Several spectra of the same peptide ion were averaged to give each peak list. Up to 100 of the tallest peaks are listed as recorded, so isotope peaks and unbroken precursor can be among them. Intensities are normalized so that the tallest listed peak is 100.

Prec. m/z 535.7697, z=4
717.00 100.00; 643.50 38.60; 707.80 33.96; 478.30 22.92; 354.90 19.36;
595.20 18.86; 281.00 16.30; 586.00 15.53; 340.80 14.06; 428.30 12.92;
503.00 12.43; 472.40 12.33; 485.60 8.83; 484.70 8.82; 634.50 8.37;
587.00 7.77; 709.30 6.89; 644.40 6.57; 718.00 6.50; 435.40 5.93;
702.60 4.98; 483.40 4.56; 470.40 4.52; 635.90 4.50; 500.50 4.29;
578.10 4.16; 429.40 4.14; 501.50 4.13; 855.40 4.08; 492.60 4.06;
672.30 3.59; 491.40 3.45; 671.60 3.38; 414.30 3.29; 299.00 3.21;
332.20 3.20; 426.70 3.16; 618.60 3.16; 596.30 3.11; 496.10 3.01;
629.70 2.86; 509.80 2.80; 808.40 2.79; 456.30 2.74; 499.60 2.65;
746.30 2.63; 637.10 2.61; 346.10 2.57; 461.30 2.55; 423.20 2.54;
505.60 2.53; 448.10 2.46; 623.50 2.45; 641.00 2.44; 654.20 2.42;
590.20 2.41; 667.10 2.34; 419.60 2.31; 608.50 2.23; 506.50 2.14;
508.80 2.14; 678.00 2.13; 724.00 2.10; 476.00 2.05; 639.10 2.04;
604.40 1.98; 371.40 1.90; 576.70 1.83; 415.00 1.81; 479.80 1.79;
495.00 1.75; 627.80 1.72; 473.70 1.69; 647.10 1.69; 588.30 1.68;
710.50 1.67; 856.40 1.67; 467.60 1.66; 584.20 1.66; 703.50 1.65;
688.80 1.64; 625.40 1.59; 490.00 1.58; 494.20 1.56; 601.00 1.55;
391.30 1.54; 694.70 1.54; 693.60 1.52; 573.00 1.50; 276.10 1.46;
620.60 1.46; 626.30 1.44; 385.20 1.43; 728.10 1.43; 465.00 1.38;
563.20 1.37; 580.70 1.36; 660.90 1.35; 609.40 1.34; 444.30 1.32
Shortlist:
- VHPNFLFDSDVQSQHITR, near certain, 99%
Modified residues: none
Formula: C95H142N28O29
Intensity explained: 52%
Protein: Putative monoglyceride lipase (mgl1, O94305)
Position in protein: 150-167
Organism: Schizosaccharomyces pombe
Annotation:
484.70 → y_8++
586.00 → y_10++ +SD
643.50 → y_11++ +D
717.00 → y_12++ +F
478.30 → y_12+++
595.20 → b_5+
354.90 → b_6++ +L
855.40 → b_7+ +F
428.30 → b_7++
485.60 → b_8++ +D
634.50 → y_11-H2O++
707.80 → y_12-H2O++
596.30 → b_5+ isotope
856.40 → b_7+ isotope

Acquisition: Taxonomy: Schizosaccharomyces pombe. Spectra were acquired by CID fragmentation. The fragment scans are low resolution (about ±0.5 m/z).